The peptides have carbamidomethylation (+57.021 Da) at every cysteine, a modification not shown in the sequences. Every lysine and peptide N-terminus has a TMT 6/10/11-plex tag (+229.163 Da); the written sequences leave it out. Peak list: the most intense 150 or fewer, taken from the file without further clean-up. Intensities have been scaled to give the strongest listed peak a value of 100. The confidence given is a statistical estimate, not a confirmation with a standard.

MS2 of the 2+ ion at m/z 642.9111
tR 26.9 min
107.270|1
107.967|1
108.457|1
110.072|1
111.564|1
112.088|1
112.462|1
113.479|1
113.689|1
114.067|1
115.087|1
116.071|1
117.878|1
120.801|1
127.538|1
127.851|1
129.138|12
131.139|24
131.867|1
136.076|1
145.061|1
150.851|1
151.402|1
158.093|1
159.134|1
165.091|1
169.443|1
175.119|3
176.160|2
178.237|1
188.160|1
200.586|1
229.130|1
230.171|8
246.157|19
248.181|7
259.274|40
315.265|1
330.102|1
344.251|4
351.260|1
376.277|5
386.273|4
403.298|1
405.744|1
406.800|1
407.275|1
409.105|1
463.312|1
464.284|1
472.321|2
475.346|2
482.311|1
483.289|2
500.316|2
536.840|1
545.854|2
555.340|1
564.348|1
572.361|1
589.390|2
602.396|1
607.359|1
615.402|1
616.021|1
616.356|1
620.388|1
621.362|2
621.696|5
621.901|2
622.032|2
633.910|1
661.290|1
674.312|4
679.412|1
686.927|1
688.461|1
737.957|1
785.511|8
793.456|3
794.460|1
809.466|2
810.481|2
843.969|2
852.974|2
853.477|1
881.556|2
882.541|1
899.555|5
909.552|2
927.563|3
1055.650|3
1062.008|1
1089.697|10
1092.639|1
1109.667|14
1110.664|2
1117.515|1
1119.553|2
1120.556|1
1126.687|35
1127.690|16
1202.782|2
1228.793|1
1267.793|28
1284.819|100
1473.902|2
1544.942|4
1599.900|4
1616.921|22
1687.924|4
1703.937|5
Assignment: RNPVNVK (high, 90%)
Mass error: -0.2 ppm; Explained intensity: 40%; Backbone bonds with an ion: 6 of 6; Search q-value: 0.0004; Protein: Succinate dehydrogenase iron-sulfur subunit (sdhB, P08066); Location: 45-51; Organism: Bacillus subtilis; Residues the ladder does not order: none
Assignments: 376.277 -> y1; 475.346 -> y2; 589.390 -> y3; 688.461 -> y4; 785.511 -> y5; 899.555 -> y6; 386.273 -> b1; 500.316 -> b2; 810.481 -> b5; 405.744 -> b5^2+; 909.552 -> b6; 572.361 -> y3-17; 483.289 -> b2-17; 679.412 -> b4-17; 793.456 -> b5-17; 472.321 -> a2; 881.556 -> a6; 633.910 -> precursor-18^2+; 1284.819 -> precursor; 112.088 -> imm. R-17; 230.171 -> intact tag; 129.138 -> reporter; 131.139 -> reporter; 794.460 -> b5-17 isotope

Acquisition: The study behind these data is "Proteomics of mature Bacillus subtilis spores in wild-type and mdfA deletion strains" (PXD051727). Sample origin: Bacillus subtilis PY79. Sample details: strain: PY79; material: mature spores; extract: high pH reversed-phase peptide fraction; fraction: 7. Proteolysis was carried out with trypsin. Instrument | Orbitrap Fusion.